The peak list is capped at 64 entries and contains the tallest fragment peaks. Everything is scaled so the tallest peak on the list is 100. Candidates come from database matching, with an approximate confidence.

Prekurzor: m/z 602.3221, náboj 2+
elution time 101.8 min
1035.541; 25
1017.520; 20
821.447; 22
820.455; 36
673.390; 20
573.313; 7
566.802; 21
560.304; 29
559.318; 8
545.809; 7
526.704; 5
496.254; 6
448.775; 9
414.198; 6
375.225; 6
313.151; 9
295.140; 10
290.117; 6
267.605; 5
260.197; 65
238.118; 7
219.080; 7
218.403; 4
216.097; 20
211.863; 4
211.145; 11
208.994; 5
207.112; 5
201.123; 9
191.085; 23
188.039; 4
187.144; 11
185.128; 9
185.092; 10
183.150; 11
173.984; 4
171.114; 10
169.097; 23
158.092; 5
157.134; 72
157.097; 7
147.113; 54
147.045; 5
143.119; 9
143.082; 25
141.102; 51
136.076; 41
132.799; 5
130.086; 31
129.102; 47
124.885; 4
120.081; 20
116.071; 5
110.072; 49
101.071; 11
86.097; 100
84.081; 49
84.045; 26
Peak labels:
mz,ion
147.113,y1+ +K
260.197,y2+ +L
375.225,y3+ +D
560.304,y5+ +NA
673.390,y6+ +I
820.455,y7+ +F
1035.541,y9+ +SQ
566.802,y10++ +P
169.097,b2+ +AP
129.102,y1-H2O+
130.086,y1-NH3+
238.118,b3-H2O+
141.102,a2+
157.097,internal PS-CO
185.092,internal PS
216.097,internal SQ
295.140,internal PSQ-H2O
313.151,internal PSQ
414.198,internal INAD
84.045,immonium Q-NH3
84.081,immonium K-NH3
86.097,immonium L/I
101.071,immonium Q
120.081,immonium F
Matches:
- APSQFINADLK, 0.99
Formula: C54H86N14O17
Calculated monoisotopic mass: 1202.6295 Da
Precursor error: +0.1 ppm
Share of listed intensity explained: 61%
Neutral mass: 1202.630 Da

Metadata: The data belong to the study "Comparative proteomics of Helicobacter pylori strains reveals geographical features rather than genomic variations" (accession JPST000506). The sample: organism: Helicobacter pylori. Enzymatic digestion was performed using trypsin.